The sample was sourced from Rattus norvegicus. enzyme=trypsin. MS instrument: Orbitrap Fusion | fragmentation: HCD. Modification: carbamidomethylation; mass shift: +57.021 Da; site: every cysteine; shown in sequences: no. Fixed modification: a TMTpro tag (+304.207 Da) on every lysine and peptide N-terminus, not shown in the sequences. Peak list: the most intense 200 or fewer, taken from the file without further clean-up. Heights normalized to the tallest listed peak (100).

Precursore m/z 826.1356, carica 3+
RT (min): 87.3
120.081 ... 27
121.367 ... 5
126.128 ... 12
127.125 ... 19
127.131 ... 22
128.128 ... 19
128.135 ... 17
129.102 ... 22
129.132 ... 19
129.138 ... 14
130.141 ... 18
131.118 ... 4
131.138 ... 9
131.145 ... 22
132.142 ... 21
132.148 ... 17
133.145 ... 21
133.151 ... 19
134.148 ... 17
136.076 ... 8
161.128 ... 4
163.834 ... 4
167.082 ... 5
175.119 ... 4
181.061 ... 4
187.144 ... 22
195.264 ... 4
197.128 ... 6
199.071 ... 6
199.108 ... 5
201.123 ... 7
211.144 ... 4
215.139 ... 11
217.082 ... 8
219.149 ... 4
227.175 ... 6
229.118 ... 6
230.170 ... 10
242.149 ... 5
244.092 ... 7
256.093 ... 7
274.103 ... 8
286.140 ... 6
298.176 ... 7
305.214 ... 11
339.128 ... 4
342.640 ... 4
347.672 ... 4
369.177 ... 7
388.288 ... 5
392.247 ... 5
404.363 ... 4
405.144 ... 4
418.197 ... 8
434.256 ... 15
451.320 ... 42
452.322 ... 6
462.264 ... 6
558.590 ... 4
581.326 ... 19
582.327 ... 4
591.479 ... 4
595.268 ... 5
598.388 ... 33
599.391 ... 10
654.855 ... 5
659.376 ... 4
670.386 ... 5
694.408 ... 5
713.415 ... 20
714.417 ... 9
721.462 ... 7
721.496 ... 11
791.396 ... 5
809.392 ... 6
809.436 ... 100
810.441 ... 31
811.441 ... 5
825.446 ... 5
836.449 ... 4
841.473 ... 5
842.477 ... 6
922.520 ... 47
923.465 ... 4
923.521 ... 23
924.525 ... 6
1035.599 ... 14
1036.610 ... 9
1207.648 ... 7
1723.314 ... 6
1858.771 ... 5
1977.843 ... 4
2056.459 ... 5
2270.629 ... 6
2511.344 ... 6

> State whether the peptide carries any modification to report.
No.

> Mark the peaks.
* 120.081 = imm(F)
* 126.128 = reporter
* 127.125 = reporter
* 127.131 = reporter
* 128.128 = reporter
* 128.135 = reporter
* 129.132 = reporter
* 129.138 = reporter
* 130.141 = reporter
* 131.138 = reporter
* 131.145 = reporter
* 132.142 = reporter
* 132.148 = reporter
* 133.145 = reporter
* 133.151 = reporter
* 134.148 = reporter
* 187.144 = internal TI-CO
* 197.128 = internal TI-H2O
* 199.071 = internal DT-H2O
* 201.123 = internal LD-CO
* 215.139 = internal TI
* 217.082 = internal DT
* 227.175 = internal LL
* 229.118 = internal LD
* 242.149 = internal LQ
* 244.092 = internal QD
* 256.093 = internal GDT-H2O
* 274.103 = internal GDT
* 286.140 = internal LGD
* 305.214 = cleaved tag
* 434.256 = b1+
* 451.320 = y1+
* 452.322 = y1+ M+1
* 581.326 = b2+
* 582.327 = b2+ M+1
* 598.388 = y2+
* 599.391 = y2+ M+1
* 694.408 = b3+
* 713.415 = y3+
* 714.417 = y3+ M+1
* 809.436 = b4+
* 810.441 = b4+ M+1
* 811.441 = b4+ M+2
* 841.473 = y4+
* 922.520 = b5+
* 923.521 = b5+ M+1
* 924.525 = b5+ M+2
* 1035.599 = b6+
* 1036.610 = b6+ M+1
* 1207.648 = b8+

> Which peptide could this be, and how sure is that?
EFLDLLGDTITLQDFK
ID confidence: firm

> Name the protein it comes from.
RAP1 GTPase activating protein 2 (Rap1gap2, A0A8I6AMZ1), residues 366 to 381 (shared; other genes: 1).

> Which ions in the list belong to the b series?
b1, b2, b3, b4, b5, b6 and b8.

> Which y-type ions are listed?
y1, y2, y3 and y4.